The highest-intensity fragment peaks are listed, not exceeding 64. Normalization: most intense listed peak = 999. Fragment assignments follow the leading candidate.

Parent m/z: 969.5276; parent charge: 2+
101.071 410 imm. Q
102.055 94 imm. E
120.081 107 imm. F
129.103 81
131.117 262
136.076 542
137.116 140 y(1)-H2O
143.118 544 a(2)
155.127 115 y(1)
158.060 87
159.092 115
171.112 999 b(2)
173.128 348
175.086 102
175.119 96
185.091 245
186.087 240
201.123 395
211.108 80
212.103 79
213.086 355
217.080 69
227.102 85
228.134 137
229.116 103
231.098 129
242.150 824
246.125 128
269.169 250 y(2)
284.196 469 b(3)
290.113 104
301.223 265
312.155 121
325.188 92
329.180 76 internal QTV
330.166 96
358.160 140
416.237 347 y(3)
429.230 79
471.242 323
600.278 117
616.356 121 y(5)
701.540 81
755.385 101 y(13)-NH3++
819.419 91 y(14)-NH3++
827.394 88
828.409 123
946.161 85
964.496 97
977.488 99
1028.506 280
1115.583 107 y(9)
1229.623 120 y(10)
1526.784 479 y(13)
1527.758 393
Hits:
1) AVLQPSINEEIQTVFNK(+8) (prob. 99%)
Modified residues: a heavy SILAC label on K17
Chemical formula: C80[13C]6H140N20[15N]2O28
Matched intensity: 39%
Bonds covered: 9 of 16
Protein match: Deoxynucleotidyltransferase terminal-interacting protein 1 (DNTTIP1, Q9H147)
Residues: 72-88
Organism: Homo sapiens

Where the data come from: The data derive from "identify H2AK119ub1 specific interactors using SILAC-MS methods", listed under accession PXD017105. The sample material stems from Homo sapiens. Recorded for this sample: strain: HEK293T; material: nuclear extract pull-down; extract: mononucleosome pull-down, in-gel digest; bait: H2AK119ub1 mononucleosome and unmodified H2A mononucleosome mixed. Digest: trypsin. Note that the data were acquired on Q Exactive with HCD fragmentation.